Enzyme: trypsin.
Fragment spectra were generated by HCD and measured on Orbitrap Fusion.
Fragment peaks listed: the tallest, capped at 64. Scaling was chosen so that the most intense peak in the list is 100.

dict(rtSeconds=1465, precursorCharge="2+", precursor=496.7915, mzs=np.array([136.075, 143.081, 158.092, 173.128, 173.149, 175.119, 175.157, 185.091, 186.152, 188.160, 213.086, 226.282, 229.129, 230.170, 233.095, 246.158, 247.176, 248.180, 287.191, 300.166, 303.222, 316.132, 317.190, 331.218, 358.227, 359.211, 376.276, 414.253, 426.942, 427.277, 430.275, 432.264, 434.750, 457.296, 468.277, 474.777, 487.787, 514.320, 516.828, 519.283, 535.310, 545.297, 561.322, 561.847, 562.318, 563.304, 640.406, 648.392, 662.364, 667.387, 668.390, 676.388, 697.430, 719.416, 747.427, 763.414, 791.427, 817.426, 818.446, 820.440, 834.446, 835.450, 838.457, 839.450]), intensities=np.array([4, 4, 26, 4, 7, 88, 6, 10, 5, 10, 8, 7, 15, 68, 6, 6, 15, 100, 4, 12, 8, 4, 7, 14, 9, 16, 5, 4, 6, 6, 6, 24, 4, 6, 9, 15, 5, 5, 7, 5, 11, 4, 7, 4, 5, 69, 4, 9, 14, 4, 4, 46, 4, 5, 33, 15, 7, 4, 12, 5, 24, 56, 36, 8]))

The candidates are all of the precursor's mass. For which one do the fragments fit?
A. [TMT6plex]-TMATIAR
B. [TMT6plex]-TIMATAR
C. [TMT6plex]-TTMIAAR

[TMT6plex]-TTMIAAR, labeled C.

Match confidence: near certain, 99%
Fragment annotation:
143.081	internal AA
158.092	y1-NH3
175.119	y1
229.129	y2-NH3
230.170	cleaved tag
233.095	internal TM
246.158	y2
300.166	y3-NH3
303.222	a1
317.190	y3
331.218	b1
414.253	b2-H2O
430.275	y4
432.264	b2
487.787	precursor-H2O++
535.310	a3
545.297	b3-H2O
561.322	y5
563.304	b3
648.392	a4
662.364	y6
676.388	b4
747.427	b5